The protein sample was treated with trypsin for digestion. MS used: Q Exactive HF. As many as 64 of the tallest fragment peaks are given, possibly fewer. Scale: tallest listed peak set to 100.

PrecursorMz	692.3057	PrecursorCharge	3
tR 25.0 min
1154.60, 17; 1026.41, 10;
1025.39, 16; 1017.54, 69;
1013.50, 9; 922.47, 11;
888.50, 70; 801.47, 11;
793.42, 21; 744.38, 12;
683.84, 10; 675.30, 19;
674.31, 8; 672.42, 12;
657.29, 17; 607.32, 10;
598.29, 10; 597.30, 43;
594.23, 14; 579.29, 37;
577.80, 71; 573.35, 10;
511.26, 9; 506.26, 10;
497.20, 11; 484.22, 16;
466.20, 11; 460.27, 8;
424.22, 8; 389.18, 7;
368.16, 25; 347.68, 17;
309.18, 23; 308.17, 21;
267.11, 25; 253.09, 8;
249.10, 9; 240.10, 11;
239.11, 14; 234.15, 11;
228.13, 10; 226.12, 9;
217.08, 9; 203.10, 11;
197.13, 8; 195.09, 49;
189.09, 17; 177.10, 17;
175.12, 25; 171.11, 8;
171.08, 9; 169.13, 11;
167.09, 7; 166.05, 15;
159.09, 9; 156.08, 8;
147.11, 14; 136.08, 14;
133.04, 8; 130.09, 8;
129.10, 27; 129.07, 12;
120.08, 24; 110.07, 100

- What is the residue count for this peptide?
  Its length is 19 residues.

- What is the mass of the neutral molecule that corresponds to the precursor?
  From (m/z − 1.00728) × 3 we get 2073.895 Da.

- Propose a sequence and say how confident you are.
  SGTHTLPVEQGDMQGHFSM[Oxidation] [98%]

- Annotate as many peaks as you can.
  110.07,Imm-H
597.30,b6
579.29,b6-H2O
120.08,Imm-F
793.42,b8
347.68,b7²⁺
189.09,y2-CH4SO
484.22,b5
1025.39,y9
166.05,y1
594.23,y5
466.20,b5-H2O
922.47,b9
511.26,int(PVEQG)
253.09,y2

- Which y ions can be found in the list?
  y1, y2, y5 and y9.